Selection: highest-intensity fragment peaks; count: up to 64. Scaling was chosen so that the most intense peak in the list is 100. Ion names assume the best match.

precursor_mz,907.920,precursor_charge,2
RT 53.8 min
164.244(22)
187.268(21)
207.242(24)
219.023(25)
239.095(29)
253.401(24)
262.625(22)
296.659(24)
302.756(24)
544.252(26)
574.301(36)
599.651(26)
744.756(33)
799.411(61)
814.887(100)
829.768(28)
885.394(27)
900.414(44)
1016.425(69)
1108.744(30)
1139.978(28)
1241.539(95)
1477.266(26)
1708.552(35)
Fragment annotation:
y(6)	574.301
y(9)	799.411
y(17)++	814.887
b(10)	1016.425
b(13)	1241.539
Candidate: ADSARGEEAEPGAPAMGAK
Estimated probability: 60%
Competing matches: another sequence or form [40%]
Observed mass: 1813.825 Da

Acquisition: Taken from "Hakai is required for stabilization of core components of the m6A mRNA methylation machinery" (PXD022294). The sample originates from Drosophila melanogaster. The sample: strain: S2R+; material: cells; genotype: control knockdown (lacZ dsRNA). For digestion, trypsin was used. MS2 spectra: HCD, acquired on Q Exactive Plus.